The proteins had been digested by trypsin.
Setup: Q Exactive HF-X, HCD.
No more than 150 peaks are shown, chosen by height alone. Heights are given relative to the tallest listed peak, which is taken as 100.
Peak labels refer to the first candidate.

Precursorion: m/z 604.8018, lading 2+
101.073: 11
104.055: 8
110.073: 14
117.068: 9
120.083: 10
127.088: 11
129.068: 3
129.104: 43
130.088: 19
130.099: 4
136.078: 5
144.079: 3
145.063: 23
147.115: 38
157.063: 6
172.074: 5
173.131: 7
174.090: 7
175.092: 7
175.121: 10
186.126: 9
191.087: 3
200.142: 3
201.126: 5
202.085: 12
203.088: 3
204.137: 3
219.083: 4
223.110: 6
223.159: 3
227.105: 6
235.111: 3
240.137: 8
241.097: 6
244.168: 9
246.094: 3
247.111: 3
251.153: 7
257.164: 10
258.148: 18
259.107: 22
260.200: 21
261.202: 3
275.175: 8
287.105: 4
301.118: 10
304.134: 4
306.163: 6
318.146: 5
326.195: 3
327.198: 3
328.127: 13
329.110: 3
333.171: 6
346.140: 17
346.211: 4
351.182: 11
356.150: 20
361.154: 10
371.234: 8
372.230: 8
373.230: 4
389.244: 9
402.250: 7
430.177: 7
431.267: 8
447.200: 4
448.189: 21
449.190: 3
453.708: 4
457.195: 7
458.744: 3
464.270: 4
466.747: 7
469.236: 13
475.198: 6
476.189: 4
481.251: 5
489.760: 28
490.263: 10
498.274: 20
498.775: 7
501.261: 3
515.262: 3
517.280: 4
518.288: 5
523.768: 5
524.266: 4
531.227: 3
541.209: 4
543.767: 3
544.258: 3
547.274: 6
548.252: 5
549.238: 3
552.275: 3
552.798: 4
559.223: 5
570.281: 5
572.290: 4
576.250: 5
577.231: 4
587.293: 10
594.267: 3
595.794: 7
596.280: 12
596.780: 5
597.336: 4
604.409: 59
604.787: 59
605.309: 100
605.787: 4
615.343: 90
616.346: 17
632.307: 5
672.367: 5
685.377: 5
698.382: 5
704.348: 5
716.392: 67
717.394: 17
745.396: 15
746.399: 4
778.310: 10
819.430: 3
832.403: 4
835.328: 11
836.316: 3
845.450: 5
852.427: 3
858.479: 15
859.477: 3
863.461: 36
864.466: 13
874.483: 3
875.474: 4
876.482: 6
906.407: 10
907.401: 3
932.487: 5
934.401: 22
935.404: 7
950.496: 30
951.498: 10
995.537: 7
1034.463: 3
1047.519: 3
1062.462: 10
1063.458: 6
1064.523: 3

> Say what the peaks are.
y1 +K 147.115
y2 +L 260.200
y3 +E 389.244
y4 +E 518.288
y5 +P 615.343
y6 +T 716.392
y7 +F 863.461
y8 +S 950.496
b2 +SG 145.063
b3 +N 259.107
b4 +S 346.140
y1-H2O 129.104
y1-NH3 130.088
y3-H2O 371.234
y4-NH3 501.261
y5-H2O 597.336
y6-H2O 698.382
y7-H2O 845.450
y8-H2O 932.487
y8-H2O++ 466.747
y9-NH3 1047.519
y9-H2O++ 523.768
y10-H2O++ 552.275
b3-H2O 241.097
b4-H2O 328.127
b4-NH3 329.110
b5-H2O 475.198
b5-NH3 476.189
b6-H2O 576.250
b6-NH3 577.231
a2 117.068
a4 318.146
prec-H2O++ 595.794
int GN-CO 144.079
int GN 172.074
int NS-CO 174.090
int NS 202.085
int PE 227.105
int SF 235.111
int PEE 356.150
int PEEL 469.236
imm F 120.083
int NS isotope 203.088
y2 isotope 261.202
y9-H2O++ isotope 524.266
y5 isotope 616.346
y6 isotope 717.394
y7 isotope 864.466
y8 isotope 951.498

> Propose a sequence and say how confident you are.
SGNSFTPEELK
ID confidence: 99%
Other contenders: -

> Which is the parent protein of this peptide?
dextransucrase (KIJ07_01180, A0ABS7V231, Leuconostoc gelidum), residues 648 to 658.

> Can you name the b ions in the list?
b2, b3 and b4.